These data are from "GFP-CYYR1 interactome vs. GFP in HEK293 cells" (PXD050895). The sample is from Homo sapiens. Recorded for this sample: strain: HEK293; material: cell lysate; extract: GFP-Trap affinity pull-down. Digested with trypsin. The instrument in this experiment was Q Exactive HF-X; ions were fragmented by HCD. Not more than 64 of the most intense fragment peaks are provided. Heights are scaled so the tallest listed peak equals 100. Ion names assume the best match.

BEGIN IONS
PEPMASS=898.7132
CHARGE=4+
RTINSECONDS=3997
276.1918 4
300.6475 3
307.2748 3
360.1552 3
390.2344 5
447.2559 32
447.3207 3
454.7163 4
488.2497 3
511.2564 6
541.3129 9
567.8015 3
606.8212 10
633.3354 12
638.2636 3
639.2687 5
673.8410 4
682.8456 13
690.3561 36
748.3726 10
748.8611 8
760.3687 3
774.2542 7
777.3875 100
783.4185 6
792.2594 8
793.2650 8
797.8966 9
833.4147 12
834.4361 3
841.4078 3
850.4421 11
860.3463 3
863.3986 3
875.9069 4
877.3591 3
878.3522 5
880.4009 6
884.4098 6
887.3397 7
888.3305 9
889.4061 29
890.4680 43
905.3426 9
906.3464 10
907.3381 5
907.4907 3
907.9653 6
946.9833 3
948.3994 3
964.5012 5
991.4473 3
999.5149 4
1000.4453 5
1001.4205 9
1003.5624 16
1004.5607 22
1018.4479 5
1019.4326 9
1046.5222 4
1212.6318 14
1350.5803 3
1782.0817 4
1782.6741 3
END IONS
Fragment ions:
541.31,y5
1212.63,y11
606.82,y11++
850.44,y15++
999.51,y18++ +ALN
454.72,b7++
511.26,b8++ +L
567.80,b9++ +I
682.85,b11++ +TE
748.37,b12++ +M
797.90,b13++ +V
833.41,b14++ +A
946.98,b16++ +LN
673.84,b11-H2O++
Proposed peptide: LEEERHNLITEMVALNPDFKPPADYKPPATR (90%)
Modifications: none
Formula: C160H251N43O49S
Mass error: +1.3 ppm
Matched intensity: 18%
From protein: Splicing factor 1 (SF1, Q15637)
Position in protein: 105-135
Observed mass: 3590.824 Da
Order not shown by the fragments: L1-N7, T10-E11, L15-N16, P17-K20, P21-K26, P27-R31